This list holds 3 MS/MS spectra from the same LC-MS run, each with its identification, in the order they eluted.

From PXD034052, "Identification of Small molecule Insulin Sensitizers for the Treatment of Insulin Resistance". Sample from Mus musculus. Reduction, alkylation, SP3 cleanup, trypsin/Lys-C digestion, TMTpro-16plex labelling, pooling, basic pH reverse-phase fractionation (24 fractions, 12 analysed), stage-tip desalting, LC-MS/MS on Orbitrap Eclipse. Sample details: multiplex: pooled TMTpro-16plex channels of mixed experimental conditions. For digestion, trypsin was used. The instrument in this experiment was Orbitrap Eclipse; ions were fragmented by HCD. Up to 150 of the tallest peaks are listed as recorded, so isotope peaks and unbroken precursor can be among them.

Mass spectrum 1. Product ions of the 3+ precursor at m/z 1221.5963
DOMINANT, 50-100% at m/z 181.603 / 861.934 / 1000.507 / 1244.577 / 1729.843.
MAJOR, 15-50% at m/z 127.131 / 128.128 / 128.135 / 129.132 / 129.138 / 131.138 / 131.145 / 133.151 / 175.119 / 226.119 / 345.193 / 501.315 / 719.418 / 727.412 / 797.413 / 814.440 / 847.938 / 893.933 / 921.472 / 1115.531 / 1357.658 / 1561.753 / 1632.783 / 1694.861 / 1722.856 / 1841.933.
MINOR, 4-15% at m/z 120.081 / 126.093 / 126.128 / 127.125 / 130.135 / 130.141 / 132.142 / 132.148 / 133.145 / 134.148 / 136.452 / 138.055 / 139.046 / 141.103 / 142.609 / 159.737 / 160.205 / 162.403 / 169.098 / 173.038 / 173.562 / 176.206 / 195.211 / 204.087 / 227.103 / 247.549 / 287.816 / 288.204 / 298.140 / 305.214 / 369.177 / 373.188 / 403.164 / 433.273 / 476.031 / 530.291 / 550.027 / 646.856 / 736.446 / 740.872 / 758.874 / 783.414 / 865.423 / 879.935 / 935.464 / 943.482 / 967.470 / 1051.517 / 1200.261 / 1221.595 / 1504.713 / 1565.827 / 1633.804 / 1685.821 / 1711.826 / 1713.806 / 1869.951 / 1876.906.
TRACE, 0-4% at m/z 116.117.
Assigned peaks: 175.119 [y1] | 288.204 [y2] | 501.315 [y5] | 727.412 [y7] | 814.440 [y8] | 943.482 [y9] | 1000.507 [y10] | 1115.531 [y11] | 1244.577 [y12] | 1357.658 [y13] | 1561.753 [y15] | 1632.783 [y16] | 1729.843 [y17] | 865.423 [y17(2+)] | 1876.906 [y18] | 433.273 [b1] | 736.446 [b3] | 893.933 [b12(2+)] | 967.470 [b13(2+)] | 1051.517 [b15(2+)] | 797.413 [y8-NH3] | 1711.826 [y17-H2O] | 719.418 [b3-NH3] | 530.291 [b6-H2O(2+)] | 1722.856 [b12-CH4SO] | 1200.261 [precursor-CH4SO(3+)] | 1221.595 [precursor(3+)] | 141.103 [int(PA-CO)] | 169.098 [int(PA)] | 226.119 [int(PAG)] | 227.103 [int(PE)] | 298.140 [int(PEA)] | 369.177 [int(PEAA)] | 373.188 [int(FPAG)] | 403.164 [int(C[Carbamidomethyl]LE)] | 120.081 [immonium F] | 305.214 [intact tag] | 126.128 [tag reporter] | 127.125 [tag reporter] | 127.131 [tag reporter] | 128.128 [tag reporter] | 128.135 [tag reporter] | 129.132 [tag reporter] | 129.138 [tag reporter] | 130.135 [tag reporter] | 130.141 [tag reporter] | 131.138 [tag reporter] | 131.145 [tag reporter] | 132.142 [tag reporter] | 132.148 [tag reporter] | 133.145 [tag reporter] | 133.151 [tag reporter] | 134.148 [tag reporter]
Proposed peptides:
  [TMTpro]-QFRPPM[Oxidation]GSYC[Carbamidomethyl]LEFPAGFIEDGESPEAAALR, probability 0.99
Monoisotopic mass: 3661.7506 Da
Intensity explained: 68%
Bonds covered: 16 of 29
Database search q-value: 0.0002
Precursor neutral mass: 3661.767 Da
Order not fixed by the main ion series: F2-R3, P4-E12, G16-F17, P24-E25

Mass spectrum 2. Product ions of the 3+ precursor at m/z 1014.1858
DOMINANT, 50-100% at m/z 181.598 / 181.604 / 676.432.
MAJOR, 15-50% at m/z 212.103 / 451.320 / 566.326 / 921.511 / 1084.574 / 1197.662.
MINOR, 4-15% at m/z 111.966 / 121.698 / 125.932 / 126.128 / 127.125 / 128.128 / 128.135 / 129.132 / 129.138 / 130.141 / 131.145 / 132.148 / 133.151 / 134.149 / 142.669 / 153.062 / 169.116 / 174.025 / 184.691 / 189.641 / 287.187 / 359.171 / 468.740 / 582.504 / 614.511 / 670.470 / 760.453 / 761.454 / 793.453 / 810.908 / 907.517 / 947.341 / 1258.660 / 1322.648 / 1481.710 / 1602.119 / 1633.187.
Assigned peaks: 451.320 [y1] | 676.432 [y3] | 1322.648 [y9] | 566.326 [b2] | 793.453 [b4] | 921.511 [b5] | 1084.574 [b6] | 1197.662 [b7] | 1258.660 [y9-CH4SO] | 359.171 [int(PNF)] | 126.128 [tag reporter] | 127.125 [tag reporter] | 128.128 [tag reporter] | 128.135 [tag reporter] | 129.132 [tag reporter] | 129.138 [tag reporter] | 130.141 [tag reporter] | 131.145 [tag reporter] | 132.148 [tag reporter] | 133.151 [tag reporter] | 134.149 [tag reporter]
Proposed peptides:
  [TMTpro]-FNLNQYLPNFYPADM[Oxidation]SEPQK[TMTpro], probability 0.90
Monoisotopic mass: 3039.5297 Da
Intensity explained: 47%
Bonds covered: 8 of 19
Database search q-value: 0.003
Precursor neutral mass: 3039.536 Da
Order not fixed by the main ion series: F1-N2, L3-N4, P8-Y11, P12-E17, P18-Q19

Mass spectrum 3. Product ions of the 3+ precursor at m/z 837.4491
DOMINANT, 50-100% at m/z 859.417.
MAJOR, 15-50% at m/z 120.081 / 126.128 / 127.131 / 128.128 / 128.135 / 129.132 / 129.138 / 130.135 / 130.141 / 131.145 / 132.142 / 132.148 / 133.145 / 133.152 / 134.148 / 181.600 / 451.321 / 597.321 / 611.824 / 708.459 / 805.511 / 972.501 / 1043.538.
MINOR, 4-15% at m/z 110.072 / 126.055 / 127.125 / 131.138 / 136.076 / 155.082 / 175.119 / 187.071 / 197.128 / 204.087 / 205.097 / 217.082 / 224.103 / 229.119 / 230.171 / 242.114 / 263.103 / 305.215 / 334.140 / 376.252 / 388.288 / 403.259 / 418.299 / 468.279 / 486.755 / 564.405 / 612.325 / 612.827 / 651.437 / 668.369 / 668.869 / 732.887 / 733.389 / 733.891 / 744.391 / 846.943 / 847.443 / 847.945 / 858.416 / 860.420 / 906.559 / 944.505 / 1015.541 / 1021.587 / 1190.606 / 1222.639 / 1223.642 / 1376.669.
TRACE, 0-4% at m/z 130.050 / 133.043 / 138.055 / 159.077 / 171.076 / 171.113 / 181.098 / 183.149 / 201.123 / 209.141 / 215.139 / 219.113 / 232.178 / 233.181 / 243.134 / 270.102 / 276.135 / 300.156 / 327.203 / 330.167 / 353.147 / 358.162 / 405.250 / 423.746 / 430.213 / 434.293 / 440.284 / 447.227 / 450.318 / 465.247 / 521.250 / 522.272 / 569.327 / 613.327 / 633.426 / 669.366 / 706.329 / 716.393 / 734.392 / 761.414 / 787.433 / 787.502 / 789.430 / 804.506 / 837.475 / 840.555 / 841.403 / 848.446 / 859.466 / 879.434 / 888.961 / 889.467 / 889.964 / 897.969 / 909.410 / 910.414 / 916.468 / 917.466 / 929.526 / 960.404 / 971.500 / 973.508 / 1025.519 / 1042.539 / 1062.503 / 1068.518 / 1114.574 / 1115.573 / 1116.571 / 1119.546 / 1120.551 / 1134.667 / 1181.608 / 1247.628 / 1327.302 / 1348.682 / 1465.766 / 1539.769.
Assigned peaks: 451.321 [y1] | 564.405 [y2] | 651.437 [y3] | 708.459 [y4] | 805.511 [y5] | 403.259 [y5(2+)] | 906.559 [y6] | 1021.587 [y7] | 1134.667 [y8] | 468.279 [b1] | 597.321 [b2] | 744.391 [b3] | 859.417 [b4] | 972.501 [b5] | 1043.538 [b6] | 1190.606 [b7] | 1247.628 [b8] | 1376.669 [b9] | 434.293 [y1-NH3] | 633.426 [y3-H2O] | 787.502 [y5-H2O] | 761.414 [y12-NH3(2+)] | 841.403 [b4-H2O] | 1025.519 [b6-H2O] | 440.284 [a1] | 569.327 [a2] | 716.393 [a3] | 944.505 [a5] | 1015.541 [a6] | 1348.682 [a9] | 155.082 [int(PG)] | 159.077 [int(GE-CO)] | 187.071 [int(GE)] | 201.123 [int(SL)] | 205.097 [int(FG)] | 215.139 [int(EL-CO)] | 217.082 [int(DT)] | 219.113 [int(AF)] | 224.103 [int(PGS-H2O)] | 229.119 [int(DL)] | 242.114 [int(PGS)] | 243.134 [int(EL)] | 263.103 [int(FD)] | 276.135 [int(AFG)] | 300.156 [int(DLA)] | 330.167 [int(LDT)] | 334.140 [int(FGE)] | 358.162 [int(ELD)] | 447.227 [int(FDLA)] | 120.081 [immonium F] | 136.076 [immonium Y] | 305.215 [intact tag] | 126.128 [tag reporter] | 127.125 [tag reporter] | 127.131 [tag reporter] | 128.128 [tag reporter] | 128.135 [tag reporter] | 129.132 [tag reporter] | 129.138 [tag reporter] | 130.135 [tag reporter] | 130.141 [tag reporter] | 131.138 [tag reporter] | 131.145 [tag reporter] | 132.142 [tag reporter] | 132.148 [tag reporter] | 133.145 [tag reporter] | 133.152 [tag reporter] | 134.148 [tag reporter] | 860.420 [b4 13C] | 973.508 [b5 13C]
Proposed peptides:
  [TMTpro]-YEFDLAFGELDTPGSLK[TMTpro], probability 0.99
Monoisotopic mass: 2509.3238 Da
Intensity explained: 71%
Bonds covered: 16 of 16
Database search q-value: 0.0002
Precursor neutral mass: 2509.325 Da
Order not fixed by the main ion series: none